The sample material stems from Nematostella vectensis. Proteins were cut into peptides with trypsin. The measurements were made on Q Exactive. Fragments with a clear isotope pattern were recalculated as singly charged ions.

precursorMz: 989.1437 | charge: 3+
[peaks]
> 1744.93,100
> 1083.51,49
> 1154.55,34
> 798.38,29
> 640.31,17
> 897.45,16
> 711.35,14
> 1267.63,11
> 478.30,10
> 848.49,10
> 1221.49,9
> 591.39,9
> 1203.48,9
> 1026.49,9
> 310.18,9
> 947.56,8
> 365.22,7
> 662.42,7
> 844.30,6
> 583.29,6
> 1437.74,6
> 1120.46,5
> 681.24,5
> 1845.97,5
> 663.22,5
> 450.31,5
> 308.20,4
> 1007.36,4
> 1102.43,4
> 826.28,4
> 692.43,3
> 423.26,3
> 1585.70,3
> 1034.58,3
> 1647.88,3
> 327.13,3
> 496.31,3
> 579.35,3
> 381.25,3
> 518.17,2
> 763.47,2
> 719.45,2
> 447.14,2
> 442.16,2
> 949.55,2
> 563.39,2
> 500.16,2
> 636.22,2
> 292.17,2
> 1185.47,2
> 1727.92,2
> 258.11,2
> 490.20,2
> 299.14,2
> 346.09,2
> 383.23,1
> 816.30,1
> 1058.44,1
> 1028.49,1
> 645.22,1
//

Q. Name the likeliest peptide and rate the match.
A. ATDDDYYYLTPPLGLLAGEVSAGC[Carbamidomethyl]LYK
Confidence in the match: confident
Other contenders: none in contention

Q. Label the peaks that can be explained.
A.
* 258.11 = int(AGE)
* 292.17 = y2-H2O
* 299.14 = int(YY-CO)
* 308.20 = int(PPL)
* 310.18 = y2
* 327.13 = int(YY)
* 346.09 = int(DDD)
* 365.22 = int(PPLG)
* 381.25 = int(PLGL)
* 423.26 = y3
* 442.16 = int(DYY)
* 447.14 = int(TDDD)
* 478.30 = int(PPLGL)
* 490.20 = int(YYY)
* 500.16 = b5-H2O
* 518.17 = b5
* 583.29 = y4
* 591.39 = int(PPLGLL)
* 640.31 = y5
* 663.22 = b6-H2O
* 681.24 = b6
* 711.35 = y6
* 798.38 = y7
* 816.30 = a7
* 826.28 = b7-H2O
* 844.30 = b7
* 897.45 = y8
* 1007.36 = b8
* 1026.49 = y9
* 1083.51 = y10
* 1102.43 = b9-H2O
* 1120.46 = b9
* 1154.55 = y11
* 1203.48 = b10-H2O
* 1221.49 = b10
* 1267.63 = y12
* 1437.74 = y14
* 1585.70 = b14
* 1647.88 = y16
* 1727.92 = y17-NH3
* 1744.93 = y17
* 1845.97 = y18